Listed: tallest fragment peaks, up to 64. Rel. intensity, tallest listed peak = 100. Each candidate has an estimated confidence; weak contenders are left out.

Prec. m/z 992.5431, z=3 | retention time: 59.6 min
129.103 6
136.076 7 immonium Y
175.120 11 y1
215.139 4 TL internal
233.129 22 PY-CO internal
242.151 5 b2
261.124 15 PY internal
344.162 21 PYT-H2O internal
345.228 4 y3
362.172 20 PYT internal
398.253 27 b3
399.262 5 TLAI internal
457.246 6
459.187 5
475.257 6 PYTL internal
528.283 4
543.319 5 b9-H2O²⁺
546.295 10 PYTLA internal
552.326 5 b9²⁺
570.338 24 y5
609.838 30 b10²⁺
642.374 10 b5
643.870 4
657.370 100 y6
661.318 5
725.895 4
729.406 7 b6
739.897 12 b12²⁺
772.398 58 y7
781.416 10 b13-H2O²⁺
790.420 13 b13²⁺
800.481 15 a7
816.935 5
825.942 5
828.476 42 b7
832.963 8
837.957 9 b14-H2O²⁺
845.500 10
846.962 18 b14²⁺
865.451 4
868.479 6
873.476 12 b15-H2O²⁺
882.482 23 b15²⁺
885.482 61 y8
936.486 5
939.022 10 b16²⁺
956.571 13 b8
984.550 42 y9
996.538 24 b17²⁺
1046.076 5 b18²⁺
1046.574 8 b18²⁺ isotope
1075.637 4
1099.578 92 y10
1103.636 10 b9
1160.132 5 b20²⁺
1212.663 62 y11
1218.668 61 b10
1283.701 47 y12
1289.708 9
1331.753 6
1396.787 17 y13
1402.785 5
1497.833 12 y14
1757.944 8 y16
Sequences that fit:
  IQRPFSVKFDPYTLAIDVLDSPQAVR: high
Molecular formula: C137H215N35O39
Error: +5.3 ppm
Share of listed intensity explained: 91%
Bond coverage: 20 of 25
Stretches of unproven order: I1-Q2, P4-F5, P11-Y12, P22-Q23, A24-V25

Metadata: Organism: Homo sapiens. Digest: trypsin. The fragments were produced by HCD.